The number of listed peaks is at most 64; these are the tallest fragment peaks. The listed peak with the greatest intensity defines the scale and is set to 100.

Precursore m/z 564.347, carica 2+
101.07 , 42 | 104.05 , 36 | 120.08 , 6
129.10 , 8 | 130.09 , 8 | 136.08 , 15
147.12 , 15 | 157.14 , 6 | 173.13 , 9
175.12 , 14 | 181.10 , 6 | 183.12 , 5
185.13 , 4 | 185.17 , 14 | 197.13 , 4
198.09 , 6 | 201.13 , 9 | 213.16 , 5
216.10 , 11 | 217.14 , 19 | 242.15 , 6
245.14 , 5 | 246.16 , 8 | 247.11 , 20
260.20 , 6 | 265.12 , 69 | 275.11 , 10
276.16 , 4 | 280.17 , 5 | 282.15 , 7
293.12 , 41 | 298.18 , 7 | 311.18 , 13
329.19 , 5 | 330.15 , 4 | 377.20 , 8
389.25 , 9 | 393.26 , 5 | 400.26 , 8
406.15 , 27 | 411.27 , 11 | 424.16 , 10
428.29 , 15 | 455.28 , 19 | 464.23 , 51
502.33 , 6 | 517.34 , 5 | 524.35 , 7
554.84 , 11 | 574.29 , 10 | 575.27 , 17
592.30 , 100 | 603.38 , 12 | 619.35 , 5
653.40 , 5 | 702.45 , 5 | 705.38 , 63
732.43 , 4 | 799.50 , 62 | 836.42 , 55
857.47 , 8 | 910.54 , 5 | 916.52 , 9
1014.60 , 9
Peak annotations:
imm Q 101.07
y1-H2O+ 129.10
y1-NH3+ 130.09
y1+ 147.12
a2+ 173.13
b2-H2O+ 183.12
b2+ 201.13
y2+ 276.16
b3-H2O+ 311.18
b3+ 329.19
y3+ 389.25
y7++ 400.26
y8-H2O++ 455.28
y4+ 502.33
y5+ 603.38
y6+ 702.45
y7+ 799.50
y8-NH3+ 910.54
y9+ 1014.60
ID: ISQPVTIIEK (99%)
Modified residues: none
Formula: C51H90N12O16
Bonds covered: 9 of 9
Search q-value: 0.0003
Protein match: NAD(P)-dependent oxidoreductase (BTBSAS_10138, A0A1D2LC33)
Organism: Brochothrix thermosphacta
Measured neutral mass: 1126.679 Da
Residues the ladder does not order: none
Probable co-eluting peptide: EYMIQSMAR (2+, m/z 564.77): y1+ 175.12, y2+ 246.16, b2+ 293.12, y3+ 377.20, b3+ 424.16, y4+ 464.23, y5+ 592.30, y6+ 705.38, y7+ 836.42

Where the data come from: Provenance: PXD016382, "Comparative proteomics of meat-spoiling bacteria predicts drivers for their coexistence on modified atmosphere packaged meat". Experimental condition: material: bacterial cells; medium: meat simulation medium; time: exponential growth phase. The digesting enzyme was trypsin. How were the spectra acquired? On Q Exactive HF-X, using HCD.